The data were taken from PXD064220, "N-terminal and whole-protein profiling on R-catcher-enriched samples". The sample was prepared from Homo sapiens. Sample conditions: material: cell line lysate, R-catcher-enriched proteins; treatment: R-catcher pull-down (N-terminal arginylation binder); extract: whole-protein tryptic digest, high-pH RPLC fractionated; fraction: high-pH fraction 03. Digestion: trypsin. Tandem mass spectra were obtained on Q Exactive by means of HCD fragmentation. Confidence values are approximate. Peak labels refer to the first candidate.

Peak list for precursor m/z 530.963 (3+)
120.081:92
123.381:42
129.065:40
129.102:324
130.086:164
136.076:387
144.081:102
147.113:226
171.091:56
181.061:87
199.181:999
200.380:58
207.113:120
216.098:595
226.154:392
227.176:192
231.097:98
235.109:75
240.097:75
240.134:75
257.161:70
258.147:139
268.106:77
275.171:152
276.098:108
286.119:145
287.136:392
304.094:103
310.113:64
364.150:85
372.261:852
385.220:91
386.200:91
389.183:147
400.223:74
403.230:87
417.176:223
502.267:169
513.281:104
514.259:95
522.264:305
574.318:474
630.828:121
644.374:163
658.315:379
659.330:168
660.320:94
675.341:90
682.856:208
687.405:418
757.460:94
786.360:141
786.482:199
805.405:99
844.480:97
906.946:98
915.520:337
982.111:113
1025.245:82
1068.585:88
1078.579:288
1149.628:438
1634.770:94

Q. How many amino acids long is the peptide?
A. 14 residues long.

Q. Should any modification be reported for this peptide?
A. No, none.

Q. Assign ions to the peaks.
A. 129.102: y1-H2O+; 130.086: y1-NH3+; 136.076: immonium Y; 147.113: y1+; 199.181: a2+; 207.113: int AY-CO; 216.098: int SQ; 226.154: int PK; 227.176: b2+; 235.109: int AY; 287.136: int SQA; 364.150: int AYE; 372.261: y3+; 385.220: y7-NH3++; 400.223: int ISQA; 574.318: y5+; 630.828: y11-NH3++; 682.856: y12++; 687.405: y6+; 786.482: y7+; 805.405: b7+; 915.520: y8+; 1078.579: y9+; 1149.628: y10+

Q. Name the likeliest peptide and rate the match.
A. LISQAYEVLSDPKK
Reliability: 99%

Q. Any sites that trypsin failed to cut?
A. missed=1; after K13.

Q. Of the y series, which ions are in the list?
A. y1, y3, y5, y6, y7, y8, y9, y10 and y12.

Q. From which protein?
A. DnaJ homolog subfamily A member 4 (DNAJA4, Q8WW22), residues 47 to 60.